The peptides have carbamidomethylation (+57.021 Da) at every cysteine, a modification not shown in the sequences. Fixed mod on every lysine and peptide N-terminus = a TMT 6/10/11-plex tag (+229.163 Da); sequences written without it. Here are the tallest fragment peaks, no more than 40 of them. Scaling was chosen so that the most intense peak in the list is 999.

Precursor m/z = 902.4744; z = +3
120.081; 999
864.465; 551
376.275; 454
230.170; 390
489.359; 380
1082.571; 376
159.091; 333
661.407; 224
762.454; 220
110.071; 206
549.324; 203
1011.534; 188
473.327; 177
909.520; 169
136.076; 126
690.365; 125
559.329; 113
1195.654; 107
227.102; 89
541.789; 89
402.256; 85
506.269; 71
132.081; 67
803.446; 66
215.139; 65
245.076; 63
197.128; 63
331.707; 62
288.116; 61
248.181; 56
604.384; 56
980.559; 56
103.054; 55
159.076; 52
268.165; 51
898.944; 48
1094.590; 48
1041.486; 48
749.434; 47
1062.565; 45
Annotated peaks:
mz,ion
376.275,y1
489.359,y2
604.384,y3
661.407,y4
762.454,y5
909.520,y6
980.559,y7
402.256,b2
549.324,b3
749.434,b5
864.465,b6
1011.534,b7
1082.571,b8
1195.654,b9
159.076,int TG
197.128,int IT-18
215.139,int IT
245.076,int DE
288.116,int TAD
120.081,immonium F
230.170,cleaved tag
ID: TAFISDFAITADENAFTGDIK
Match probability: 0.99
Other possibilities: none
Mods: only the fixed ones | Chemical formula: C117[13C]8H191N25[15N]2O39 | Theoretical neutral mass: 2704.4002 Da | Matched intensity: 72% | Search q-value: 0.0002 | Protein match: Inter-alpha-trypsin inhibitor heavy chain H1 (ITIH1, Q0VCM5) | Protein positions: 89-109 | Measured neutral mass: 2704.401 Da

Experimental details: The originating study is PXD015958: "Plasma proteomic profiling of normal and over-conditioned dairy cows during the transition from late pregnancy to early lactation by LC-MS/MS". The material is from Bos taurus. Sample details: strain: Holstein; material: blood plasma. Proteolysis: trypsin. Spectra were acquired on Q Exactive Plus.